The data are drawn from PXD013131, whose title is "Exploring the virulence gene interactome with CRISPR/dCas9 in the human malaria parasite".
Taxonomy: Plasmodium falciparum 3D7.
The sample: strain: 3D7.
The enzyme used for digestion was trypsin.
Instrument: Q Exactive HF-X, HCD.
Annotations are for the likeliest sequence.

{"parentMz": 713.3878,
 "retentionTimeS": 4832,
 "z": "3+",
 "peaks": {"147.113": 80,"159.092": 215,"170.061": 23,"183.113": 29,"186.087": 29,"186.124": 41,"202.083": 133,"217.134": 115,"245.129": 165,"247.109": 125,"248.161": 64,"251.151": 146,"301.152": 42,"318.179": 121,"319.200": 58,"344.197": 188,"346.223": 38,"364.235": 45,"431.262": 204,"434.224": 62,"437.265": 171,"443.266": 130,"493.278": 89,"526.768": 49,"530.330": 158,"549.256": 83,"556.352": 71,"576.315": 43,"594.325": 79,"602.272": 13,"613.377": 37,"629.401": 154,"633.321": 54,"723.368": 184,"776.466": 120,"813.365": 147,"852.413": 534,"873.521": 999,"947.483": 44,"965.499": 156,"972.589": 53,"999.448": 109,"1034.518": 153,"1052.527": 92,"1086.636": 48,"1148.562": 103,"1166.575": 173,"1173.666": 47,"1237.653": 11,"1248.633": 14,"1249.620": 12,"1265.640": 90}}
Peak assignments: 147.113: y(1) +K, 318.179: y(3) +GN, 431.262: y(4) +L, 530.330: y(5) +V, 629.401: y(6) +V, 776.466: y(7) +F, 873.521: y(8) +P, 437.265: y(8)(2+), 972.589: y(9) +V, 1086.636: y(10) +N, 1173.666: y(11) +S, 251.151: b(2) +HL, 364.235: b(3) +L, 493.278: b(4) +E, 594.325: b(5) +T, 723.368: b(6) +E, 852.413: b(7) +E, 965.499: b(8) +L, 1052.527: b(9) +S, 526.768: b(9)(2+), 1166.575: b(10) +N, 1265.640: b(11) +V, 633.321: b(11)(2+), 301.152: y(3)-17, 346.223: b(3)-18, 576.315: b(5)-18, 947.483: b(8)-18, 1034.518: b(9)-18, 1148.562: b(10)-18, 202.083: SN internal, 217.134: PF-28 internal, 245.129: PF internal, 344.197: VPF internal, 443.266: VPFV internal, 556.352: PFVVL internal
Potential peptides:
* HLLETEELSNVPFVVLGNK - 99%
Molecular formula: C97H156N24O30
Intensity explained: 83%
Bond coverage: 16 of 18
From protein: Small GTP-binding protein sar1 (PF3D7_0416800, Q8I1S0)
Location: 112-130
Measured neutral mass: 2137.142 Da
Order taken from the database: H1-L2, G17-N18